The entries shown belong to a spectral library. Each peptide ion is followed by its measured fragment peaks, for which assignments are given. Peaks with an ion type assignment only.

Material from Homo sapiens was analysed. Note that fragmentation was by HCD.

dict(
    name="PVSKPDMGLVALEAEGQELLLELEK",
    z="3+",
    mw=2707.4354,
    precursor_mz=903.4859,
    peakList=[(129.1025,46,"y_1-H2O"),(130.0864,16,"y_1-NH3"),(147.1128,36,"y_1"),(157.1337,16,"AL-CO internal"),(169.1339,23,"a_2"),(171.1129,14,"GL internal"),(185.1288,23,"AL internal"),(197.1286,32,"b_2"),(201.0872,15,"EA internal"),(215.1396,14,"LE-CO internal"),(216.1354,16,"SK internal"),(243.1340,28,"LE internal"),(258.1458,24,"y_2-H2O"),(276.1556,31,"y_2"),(284.1611,15,"b_3"),(313.1879,50,"SKP internal"),(314.1723,23,"ALE internal"),(389.2396,77,"y_3"),(412.2569,27,"b_4"),(500.2739,28,"y_4-H2O"),(518.2825,100,"y_4"),(548.2993,29,"b_11^2"),(613.3004,25,"PDMGLV internal"),(631.3683,76,"y_5"),(669.3629,22,"b_13^2"),(744.4517,51,"y_6"),(857.5389,53,"y_7"),(925.4899,33,"b_9"),(986.5825,36,"y_8"),(1024.5475,46,"b_10"),(1095.5826,43,"b_11"),(1097.6078,14,"y_9-NH3"),(1114.6338,16,"y_9"),(1171.6586,91,"y_10"),(1282.6884,13,"y_11-H2O"),(1300.7065,47,"y_11"),(1337.7146,12,"b_13"),(1371.7491,36,"y_12")]
)
Confidence in the match: 99%